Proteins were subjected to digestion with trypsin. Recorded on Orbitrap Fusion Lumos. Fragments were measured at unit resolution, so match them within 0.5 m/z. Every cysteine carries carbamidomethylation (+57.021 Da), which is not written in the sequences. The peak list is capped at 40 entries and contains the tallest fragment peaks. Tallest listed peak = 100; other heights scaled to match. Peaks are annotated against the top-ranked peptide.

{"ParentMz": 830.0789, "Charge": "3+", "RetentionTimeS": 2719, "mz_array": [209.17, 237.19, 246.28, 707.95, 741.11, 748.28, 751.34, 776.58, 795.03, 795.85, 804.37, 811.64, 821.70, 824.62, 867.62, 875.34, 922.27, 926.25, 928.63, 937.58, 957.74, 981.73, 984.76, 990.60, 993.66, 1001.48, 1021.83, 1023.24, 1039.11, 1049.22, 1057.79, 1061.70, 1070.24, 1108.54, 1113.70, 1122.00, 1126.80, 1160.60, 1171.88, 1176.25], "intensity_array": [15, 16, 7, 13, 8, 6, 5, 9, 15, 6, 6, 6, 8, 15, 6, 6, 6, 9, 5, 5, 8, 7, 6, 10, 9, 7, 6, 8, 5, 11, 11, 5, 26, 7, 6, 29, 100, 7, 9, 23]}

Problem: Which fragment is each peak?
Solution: 246.28 y2 +VK; 1160.60 y11; 926.25 y17^2; 1070.24 y19^2 +CQ; 1126.80 y20^2 +L; 1176.25 y21^2 +V; 237.19 b2 +HV; 1057.79 b19^2; 1122.00 b20^2 +E; 1171.88 b21^2 +V; 707.95 y19-H2O^3; 984.76 b17-H2O^2; 209.17 a2; 993.66 b17^2 or b8

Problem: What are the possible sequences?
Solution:
#1 HVLCQNLQAYTARCQAAGAEVK (0.99)